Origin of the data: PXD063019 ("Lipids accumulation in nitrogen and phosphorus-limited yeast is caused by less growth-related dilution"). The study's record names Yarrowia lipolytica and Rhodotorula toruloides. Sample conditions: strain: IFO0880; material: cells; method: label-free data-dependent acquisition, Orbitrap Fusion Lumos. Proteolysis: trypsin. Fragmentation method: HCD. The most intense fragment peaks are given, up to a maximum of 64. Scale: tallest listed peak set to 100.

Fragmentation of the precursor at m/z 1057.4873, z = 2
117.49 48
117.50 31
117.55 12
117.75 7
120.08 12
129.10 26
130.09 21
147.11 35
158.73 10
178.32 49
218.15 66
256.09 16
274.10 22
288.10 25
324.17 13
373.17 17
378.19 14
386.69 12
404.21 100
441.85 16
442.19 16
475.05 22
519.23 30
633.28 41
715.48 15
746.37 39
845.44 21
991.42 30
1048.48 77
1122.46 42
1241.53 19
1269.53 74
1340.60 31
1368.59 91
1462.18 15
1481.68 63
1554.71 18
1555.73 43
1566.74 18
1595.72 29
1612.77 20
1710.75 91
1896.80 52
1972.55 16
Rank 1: [Acetyl]-MNAPSRYEMFVLNDGEAK (prob. 98%)
Calculated mass: 2112.9609 Da | Matched intensity: 71% | Precursor neutral mass: 2112.960 Da | Stretches of unproven order: M1-N2, A3-E8, G15-E16
Interpreted peaks:
120.08 imm F
129.10 y1-H2O
130.09 y1-NH3
147.11 y1
218.15 y2
288.10 b2
404.21 y4
519.23 y5
633.28 y6
746.37 y7
845.44 y8
991.42 b8
1048.48 precursor-H2O++
1122.46 b9
1241.53 a10
1269.53 b10
1340.60 a11
1368.59 b11
1481.68 b12
1554.71 y13-NH3
1595.72 b13
1710.75 b14
1896.80 b16